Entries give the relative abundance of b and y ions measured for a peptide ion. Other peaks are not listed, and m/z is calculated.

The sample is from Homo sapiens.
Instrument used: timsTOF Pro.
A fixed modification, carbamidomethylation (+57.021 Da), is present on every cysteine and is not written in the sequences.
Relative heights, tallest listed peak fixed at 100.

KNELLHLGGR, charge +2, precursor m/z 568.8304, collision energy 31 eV
402.246 82 (y4)
485.272 86 (b4)
539.305 84 (y5)
652.389 100 (y6)
765.473 57 (y7)
894.516 71 (y8)
905.520 71 (b8)
1008.559 49 (y9)

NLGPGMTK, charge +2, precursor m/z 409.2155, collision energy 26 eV
248.160 23 (y2)
285.156 9 (b3)
379.201 21 (y3)
436.222 37 (y4)
439.230 10 (b5)
533.275 28 (y5)
590.297 100 (y6)
703.381 20 (y7)

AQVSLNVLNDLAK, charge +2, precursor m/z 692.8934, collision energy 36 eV
386.203 87 (b4)
446.261 88 (y4)
560.304 80 (y5)
613.330 43 (b6)
673.388 91 (y6)
712.399 64 (b7)
772.456 39 (y7)
886.499 100 (y8)
999.583 9 (y9)
1086.615 94 (y10)
1167.637 71 (b11)
1185.684 63 (y11)
1238.674 37 (b12)

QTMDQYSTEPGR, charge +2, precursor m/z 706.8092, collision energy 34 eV
230.114 53 (b2)
329.193 52 (y3)
458.236 44 (y4)
476.181 37 (b4)
559.283 57 (y5)
604.240 52 (b5)
646.315 100 (y6)
767.303 39 (b6)
809.379 55 (y7)
937.437 37 (y8)
1052.464 28 (y9)
1183.505 34 (y10)
1284.552 42 (y11)

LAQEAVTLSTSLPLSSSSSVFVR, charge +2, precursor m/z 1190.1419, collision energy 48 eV
313.187 100 (b3)
421.256 56 (y3)
513.267 64 (b5)
607.356 33 (y5)
612.335 55 (b6)
713.383 66 (b7)
781.420 32 (y7)
826.467 84 (b8)
868.452 47 (y8)
913.499 78 (b9)
1014.547 71 (b10)
1068.568 53 (y10)
1165.621 37 (y11)
1278.705 29 (y12)
1553.817 22 (y15)

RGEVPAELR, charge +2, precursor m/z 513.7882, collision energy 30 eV
288.203 42 (y2)
343.172 90 (b3)
417.246 60 (y3)
442.241 11 (b4)
539.294 31 (b5)
585.336 75 (y5)
610.331 73 (b6)
684.404 100 (y6)
739.373 89 (b7)
813.446 41 (y7)
852.457 35 (b8)
870.468 48 (y8)

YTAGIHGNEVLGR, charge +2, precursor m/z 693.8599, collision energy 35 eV
573.336 90 (y5)
643.320 65 (b6)
687.378 55 (y6)
744.400 81 (y7)
881.459 100 (y8)
1051.564 74 (y10)
1122.601 70 (y11)

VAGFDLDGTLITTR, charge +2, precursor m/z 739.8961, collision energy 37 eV
276.167 71 (y2)
377.214 53 (y3)
490.230 50 (b5)
490.298 60 (y4)
603.314 38 (b6)
603.382 83 (y5)
704.430 33 (y6)
761.452 100 (y7)
876.479 60 (y8)
989.494 25 (b10)
989.563 46 (y9)
1104.589 98 (y10)
1251.658 31 (y11)
1308.679 63 (y12)
1379.717 52 (y13)

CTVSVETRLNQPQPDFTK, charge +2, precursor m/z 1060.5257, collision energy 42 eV
448.186 85 (b4)
676.297 60 (b6)
735.367 100 (y6)
777.345 70 (b7)
832.420 97 (y7)
960.479 41 (y8)
1074.521 60 (y9)
1187.605 89 (y10)

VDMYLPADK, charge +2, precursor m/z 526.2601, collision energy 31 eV
262.140 11 (y2)
333.177 4 (y3)
346.143 4 (b3)
430.230 100 (y4)
509.206 2 (b4)
543.314 11 (y5)
706.377 14 (y6)
837.417 18 (y7)
952.444 20 (y8)

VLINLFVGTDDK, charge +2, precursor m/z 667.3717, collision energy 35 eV
326.244 40 (b3)
440.287 32 (b4)
478.214 41 (y4)
535.236 42 (y5)
553.371 26 (b5)
634.304 69 (y6)
781.373 100 (y7)
894.457 24 (y8)
1008.500 46 (y9)
1121.584 34 (y10)
1234.668 20 (y11)

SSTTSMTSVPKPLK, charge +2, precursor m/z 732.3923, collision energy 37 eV
357.250 66 (y3)
377.167 42 (b4)
582.397 30 (y5)
681.466 29 (y6)
768.498 79 (y7)
783.319 52 (b8)
869.545 100 (y8)
882.387 51 (b9)
1000.586 27 (y9)
1087.618 33 (y10)
1188.666 42 (y11)
1317.672 33 (b13)